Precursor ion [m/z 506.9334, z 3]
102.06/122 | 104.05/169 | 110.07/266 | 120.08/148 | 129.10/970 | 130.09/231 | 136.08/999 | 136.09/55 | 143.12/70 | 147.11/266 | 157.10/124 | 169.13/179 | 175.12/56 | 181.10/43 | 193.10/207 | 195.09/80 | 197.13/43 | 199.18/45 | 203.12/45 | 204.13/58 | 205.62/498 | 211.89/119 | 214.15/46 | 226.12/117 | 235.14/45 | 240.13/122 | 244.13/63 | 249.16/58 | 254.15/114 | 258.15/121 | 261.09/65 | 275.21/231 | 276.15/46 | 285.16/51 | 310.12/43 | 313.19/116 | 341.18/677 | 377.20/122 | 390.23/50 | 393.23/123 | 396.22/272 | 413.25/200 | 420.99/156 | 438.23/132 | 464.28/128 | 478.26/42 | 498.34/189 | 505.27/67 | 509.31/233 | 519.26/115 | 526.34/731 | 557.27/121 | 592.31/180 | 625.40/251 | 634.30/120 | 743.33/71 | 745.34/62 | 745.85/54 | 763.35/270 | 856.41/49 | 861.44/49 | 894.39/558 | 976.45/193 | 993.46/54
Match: KGINIVMEEDDKK (prob. 0.99)
Formula: C64H111N17O23S
Calculated monoisotopic mass: 1517.7759 Da
Precursor error: +1.6 ppm
Cleavages seen: 9 of 12
Protein match: 6-phospho-beta-glucosidase, bglA3 (bglA3, Q184T3)
Organism: Clostridioides difficile
Observed mass: 1517.778 Da
Order taken from the database: K1-N4
Marked peaks:
102.06  immonium E
104.05  immonium M
129.10  y1-18
130.09  y1-17
147.11  y1
244.13  y4-18(2+)
275.21  y2
285.16  internal GIN
390.23  y3
396.22  b4-17
413.25  b4
498.34  a5
505.27  y4
509.31  b5-17
526.34  b5
625.40  b6
634.30  y5
745.34  y6-18
763.35  y6
894.39  y7
993.46  y8

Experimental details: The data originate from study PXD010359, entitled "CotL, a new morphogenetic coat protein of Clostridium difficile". Sample origin: Clostridioides difficile 630. Proteolysis: trypsin. Instrument: Q Exactive HF, HCD.